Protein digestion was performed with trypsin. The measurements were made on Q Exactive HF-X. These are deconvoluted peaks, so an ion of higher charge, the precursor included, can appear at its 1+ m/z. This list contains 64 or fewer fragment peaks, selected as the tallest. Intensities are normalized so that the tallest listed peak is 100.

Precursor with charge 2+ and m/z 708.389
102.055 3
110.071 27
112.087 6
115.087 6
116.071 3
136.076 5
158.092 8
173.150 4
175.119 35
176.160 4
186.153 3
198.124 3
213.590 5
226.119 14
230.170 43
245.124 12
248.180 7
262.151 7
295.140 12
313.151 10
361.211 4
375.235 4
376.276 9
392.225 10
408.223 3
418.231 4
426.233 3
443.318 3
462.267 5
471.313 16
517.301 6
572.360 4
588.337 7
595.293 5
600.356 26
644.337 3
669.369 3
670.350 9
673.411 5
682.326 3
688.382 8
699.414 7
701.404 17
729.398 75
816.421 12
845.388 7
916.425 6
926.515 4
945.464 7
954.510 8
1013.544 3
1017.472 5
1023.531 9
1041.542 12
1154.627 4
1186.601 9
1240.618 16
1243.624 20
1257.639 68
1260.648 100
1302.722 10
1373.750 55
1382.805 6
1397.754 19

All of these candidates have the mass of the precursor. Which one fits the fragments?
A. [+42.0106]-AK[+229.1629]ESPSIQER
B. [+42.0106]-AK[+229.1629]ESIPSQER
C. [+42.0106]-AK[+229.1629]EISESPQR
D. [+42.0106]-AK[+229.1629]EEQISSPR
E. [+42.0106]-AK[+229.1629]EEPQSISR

[+42.0106]-AK[+229.1629]EEPQSISR, choice E. b and y ion matches: 7 for A, 7 for B, 6 for C, 7 for D and 13 for E.

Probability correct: 99%
Fragment matches:
m/z 102.055: E immonium
m/z 112.087: R-NH3 immonium
m/z 158.092: y(1)-NH3
m/z 175.119: y(1)
m/z 230.170: whole tag
m/z 245.124: y(2)-NH3
m/z 262.151: y(2)
m/z 295.140: int(PQS-H2O)
m/z 313.151: int(PQS)
m/z 375.235: y(3)
m/z 426.233: int(PQSI)
m/z 443.318: a(2)
m/z 462.267: y(4)
m/z 471.313: b(2)
m/z 572.360: a(3)
m/z 600.356: b(3)
m/z 669.369: y(6)-H2O
m/z 670.350: y(6)-NH3
m/z 701.404: a(4)
m/z 729.398: b(4)
m/z 816.421: y(7)
m/z 926.515: a(6)
m/z 945.464: y(8)
m/z 954.510: b(6)
m/z 1013.544: a(7)
m/z 1023.531: b(7)-H2O
m/z 1041.542: b(7)
m/z 1154.627: b(8)
m/z 1302.722: y(9)